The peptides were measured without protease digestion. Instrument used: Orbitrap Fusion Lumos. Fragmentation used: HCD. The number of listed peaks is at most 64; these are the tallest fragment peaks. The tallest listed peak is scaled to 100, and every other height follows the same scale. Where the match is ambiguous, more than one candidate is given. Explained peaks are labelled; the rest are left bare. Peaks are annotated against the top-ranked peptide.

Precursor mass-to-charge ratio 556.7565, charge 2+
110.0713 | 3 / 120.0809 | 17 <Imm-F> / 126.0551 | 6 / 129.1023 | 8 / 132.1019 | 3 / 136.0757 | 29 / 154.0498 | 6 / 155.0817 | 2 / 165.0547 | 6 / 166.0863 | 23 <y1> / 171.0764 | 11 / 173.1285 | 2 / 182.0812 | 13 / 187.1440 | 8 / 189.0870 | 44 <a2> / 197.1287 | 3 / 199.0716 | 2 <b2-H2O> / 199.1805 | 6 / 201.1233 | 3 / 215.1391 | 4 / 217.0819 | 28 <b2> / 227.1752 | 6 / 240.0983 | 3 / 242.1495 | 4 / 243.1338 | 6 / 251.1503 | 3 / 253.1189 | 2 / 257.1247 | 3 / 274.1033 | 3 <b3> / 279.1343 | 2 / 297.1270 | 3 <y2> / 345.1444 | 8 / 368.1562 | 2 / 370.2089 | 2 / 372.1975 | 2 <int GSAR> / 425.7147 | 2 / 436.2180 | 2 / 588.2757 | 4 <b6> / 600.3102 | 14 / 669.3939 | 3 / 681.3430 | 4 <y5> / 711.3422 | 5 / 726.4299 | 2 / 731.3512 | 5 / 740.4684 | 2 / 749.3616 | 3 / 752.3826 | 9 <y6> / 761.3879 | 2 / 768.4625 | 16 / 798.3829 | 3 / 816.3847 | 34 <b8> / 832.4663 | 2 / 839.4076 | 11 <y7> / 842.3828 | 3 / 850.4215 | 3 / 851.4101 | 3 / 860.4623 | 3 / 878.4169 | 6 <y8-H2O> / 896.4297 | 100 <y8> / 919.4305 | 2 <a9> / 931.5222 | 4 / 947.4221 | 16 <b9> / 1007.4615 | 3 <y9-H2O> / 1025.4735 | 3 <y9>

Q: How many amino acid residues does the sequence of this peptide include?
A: Residue count: 10.

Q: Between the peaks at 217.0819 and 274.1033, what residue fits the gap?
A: The interval measures 57.0214 and matches glycine (G), residue mass 57.0215.

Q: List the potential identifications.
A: SEGSARLDMF
P(correct): 99%
Other contenders: none close